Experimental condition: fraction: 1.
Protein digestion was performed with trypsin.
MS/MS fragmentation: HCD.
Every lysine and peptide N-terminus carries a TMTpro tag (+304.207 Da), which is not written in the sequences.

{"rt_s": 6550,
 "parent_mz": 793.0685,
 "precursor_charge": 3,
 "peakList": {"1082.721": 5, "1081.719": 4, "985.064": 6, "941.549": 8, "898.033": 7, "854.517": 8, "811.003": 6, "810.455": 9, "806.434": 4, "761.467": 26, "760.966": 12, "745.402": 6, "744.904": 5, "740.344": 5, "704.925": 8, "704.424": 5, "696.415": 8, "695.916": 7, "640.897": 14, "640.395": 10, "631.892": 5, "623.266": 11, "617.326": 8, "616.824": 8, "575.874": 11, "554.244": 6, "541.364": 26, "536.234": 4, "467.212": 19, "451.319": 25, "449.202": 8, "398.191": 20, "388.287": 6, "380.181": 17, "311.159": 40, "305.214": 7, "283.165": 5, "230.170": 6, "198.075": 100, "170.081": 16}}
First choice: FS[Phospho]EGVLQPPSQDQEK - uncertain
Neutral mass: 2376.184 Da
Peak annotations: 451.32: y1 +K; 616.82: y8^2+; 806.43: b5-98; 305.21: cleaved tag; 617.33: y8^2+ isotope